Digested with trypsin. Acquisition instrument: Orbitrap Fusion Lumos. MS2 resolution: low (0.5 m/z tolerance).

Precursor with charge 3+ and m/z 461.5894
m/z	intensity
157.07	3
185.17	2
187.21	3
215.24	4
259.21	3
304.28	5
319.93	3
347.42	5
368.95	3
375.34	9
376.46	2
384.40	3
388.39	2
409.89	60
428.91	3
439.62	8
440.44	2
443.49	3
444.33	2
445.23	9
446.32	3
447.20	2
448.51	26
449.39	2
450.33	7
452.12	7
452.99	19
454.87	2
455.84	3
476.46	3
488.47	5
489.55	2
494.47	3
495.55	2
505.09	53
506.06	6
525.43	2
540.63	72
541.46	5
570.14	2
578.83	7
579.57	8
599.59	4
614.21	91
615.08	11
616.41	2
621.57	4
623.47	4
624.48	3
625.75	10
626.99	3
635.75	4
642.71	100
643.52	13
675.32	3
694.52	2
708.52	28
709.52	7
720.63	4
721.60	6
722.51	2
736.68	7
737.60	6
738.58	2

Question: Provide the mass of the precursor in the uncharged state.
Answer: Neutral mass: 1381.746 Da; formula: (m/z − 1.00728) × 3.

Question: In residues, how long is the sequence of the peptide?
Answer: It has 13 residues.

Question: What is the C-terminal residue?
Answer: R = arginine.

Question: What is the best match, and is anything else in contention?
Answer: VGFAIQELHAAAR (prob. 99%)

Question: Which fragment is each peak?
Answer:
y12(2+) 642.71
y11(2+) 614.21
y10(2+) 540.63
y11(3+) 409.89
y9(2+) 505.09
y8(2+) 448.51
b4 or y7-18(2+) 375.34
y8-18(2+) or y8-17(2+) 439.62
b3 304.28
b6 616.41

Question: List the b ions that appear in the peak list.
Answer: b3 and b6.

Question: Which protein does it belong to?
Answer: Amidase domain-containing protein (SELMODRAFT_439658, D8R6S9), residues 596 to 608.

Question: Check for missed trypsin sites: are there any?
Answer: Zero.